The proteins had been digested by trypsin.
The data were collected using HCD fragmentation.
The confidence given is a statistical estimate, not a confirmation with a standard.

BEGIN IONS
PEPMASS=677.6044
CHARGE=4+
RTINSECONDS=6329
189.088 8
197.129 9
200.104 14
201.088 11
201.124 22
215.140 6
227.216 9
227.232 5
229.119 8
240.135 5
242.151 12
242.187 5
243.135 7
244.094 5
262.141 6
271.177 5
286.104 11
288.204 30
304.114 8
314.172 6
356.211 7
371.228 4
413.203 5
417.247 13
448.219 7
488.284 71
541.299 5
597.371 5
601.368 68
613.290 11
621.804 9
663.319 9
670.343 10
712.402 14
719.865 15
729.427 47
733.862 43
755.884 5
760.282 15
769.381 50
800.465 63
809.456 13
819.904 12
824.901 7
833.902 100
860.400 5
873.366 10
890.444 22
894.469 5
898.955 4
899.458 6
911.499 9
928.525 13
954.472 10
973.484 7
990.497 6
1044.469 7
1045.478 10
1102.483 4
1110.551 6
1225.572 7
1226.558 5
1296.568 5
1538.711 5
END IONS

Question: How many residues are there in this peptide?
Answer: 24 amino acid residues.

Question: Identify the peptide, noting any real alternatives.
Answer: KLEGDSTELHDQIAELQAQIAELR - 0.99

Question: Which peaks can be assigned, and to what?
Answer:
internal ST 189.09
internal QA 200.10
internal AE 201.09
internal LE-CO 215.14
internal QI 242.15
b2 242.19
internal LE 243.14
internal DQ 244.09
y2-NH3 271.18
internal DST-H2O 286.10
y2 288.20
internal DST 304.11
internal IAE 314.17
y6-H2O++ 356.21
b3 371.23
y3 417.25
y4 488.28
y5 601.37
b11++ 613.29
y6-NH3 712.40
y6 729.43
b13++ 733.86
b14++ 769.38
y7 800.47
b15-H2O++ 824.90
b15++ 833.90
b8 860.40
b16++ 890.44
y8-NH3 911.50
y8 928.53
b17++ 954.47
b9 973.48
b10 1110.55
b11 1225.57

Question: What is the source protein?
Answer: Myosin-9a isoform X1 (myh9a, A0A8M2BD16), residues 1056 to 1079.

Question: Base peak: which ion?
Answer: The ion b15++ gives the peak at m/z 833.902; it corresponds to the first 15 residues (KLEGDSTELHDQIAE), charge 2+.

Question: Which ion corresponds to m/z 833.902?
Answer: For m/z 833.902, the assignment is b15++: the first 15 residues (KLEGDSTELHDQIAE), charge 2+.